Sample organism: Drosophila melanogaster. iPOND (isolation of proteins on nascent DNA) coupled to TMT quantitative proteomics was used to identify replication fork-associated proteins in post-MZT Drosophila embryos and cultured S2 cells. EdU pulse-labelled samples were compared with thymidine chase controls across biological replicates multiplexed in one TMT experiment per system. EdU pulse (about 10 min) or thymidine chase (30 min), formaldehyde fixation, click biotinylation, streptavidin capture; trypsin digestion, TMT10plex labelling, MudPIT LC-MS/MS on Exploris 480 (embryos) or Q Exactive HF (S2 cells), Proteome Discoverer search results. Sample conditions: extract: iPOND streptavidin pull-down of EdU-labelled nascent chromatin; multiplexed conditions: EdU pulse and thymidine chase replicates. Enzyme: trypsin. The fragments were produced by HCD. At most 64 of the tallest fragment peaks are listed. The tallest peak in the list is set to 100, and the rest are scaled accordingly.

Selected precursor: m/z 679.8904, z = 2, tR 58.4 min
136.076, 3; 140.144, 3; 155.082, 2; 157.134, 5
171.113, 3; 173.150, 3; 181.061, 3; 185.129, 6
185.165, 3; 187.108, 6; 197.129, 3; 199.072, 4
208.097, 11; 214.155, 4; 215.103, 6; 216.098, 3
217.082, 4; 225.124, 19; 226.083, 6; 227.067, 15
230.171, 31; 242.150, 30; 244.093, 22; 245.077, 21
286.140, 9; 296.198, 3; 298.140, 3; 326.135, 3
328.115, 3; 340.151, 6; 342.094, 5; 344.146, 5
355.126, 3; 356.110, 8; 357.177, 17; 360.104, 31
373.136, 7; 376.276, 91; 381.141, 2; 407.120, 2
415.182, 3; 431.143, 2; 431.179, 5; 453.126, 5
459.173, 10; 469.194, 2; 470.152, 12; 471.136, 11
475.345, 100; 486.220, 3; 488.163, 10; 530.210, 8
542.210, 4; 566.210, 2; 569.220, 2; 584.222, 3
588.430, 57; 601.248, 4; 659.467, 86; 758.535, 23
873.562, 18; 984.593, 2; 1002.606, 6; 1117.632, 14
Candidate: LQDEDVAIVK[TMT6plex]
Confidence in the match: 99%
Could also be: n/a
Formula: C57[13C]4H104N13[15N]O20
Theoretical neutral mass: 1357.7656 Da
Precursor mass error: +0.5 ppm
Bonds covered: 8 of 9
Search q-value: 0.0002
Residues the ladder does not order: L1-Q2
Peaks accounted for: 376.276 (y1) | 475.345 (y2) | 588.430 (y3) | 659.467 (y4) | 758.535 (y5) | 873.562 (y6) | 1002.606 (y7) | 1117.632 (y8) | 242.150 (b2) | 357.177 (b3) | 486.220 (b4) | 601.248 (b5) | 984.593 (y7-H2O) | 225.124 (b2-NH3) | 340.151 (b3-NH3) | 469.194 (b4-NH3) | 584.222 (b5-NH3) | 214.155 (a2) | 157.134 (AI-CO internal) | 171.113 (VA internal) | 185.129 (AI internal) | 187.108 (DV-CO internal) | 215.103 (DV internal) | 216.098 (QD-CO internal) | 217.082 (DE-CO internal) | 227.067 (DE-H2O internal) | 244.093 (QD internal) | 245.077 (DE internal) | 286.140 (DVA internal) | 326.135 (EDV-H2O internal) | 342.094 (DED-H2O internal) | 344.146 (EDV internal) | 355.126 (QDE-H2O internal) | 360.104 (DED internal) | 373.136 (QDE internal) | 415.182 (EDVA internal) | 459.173 (DEDV internal) | 488.163 (QDED internal) | 230.171 (intact tag)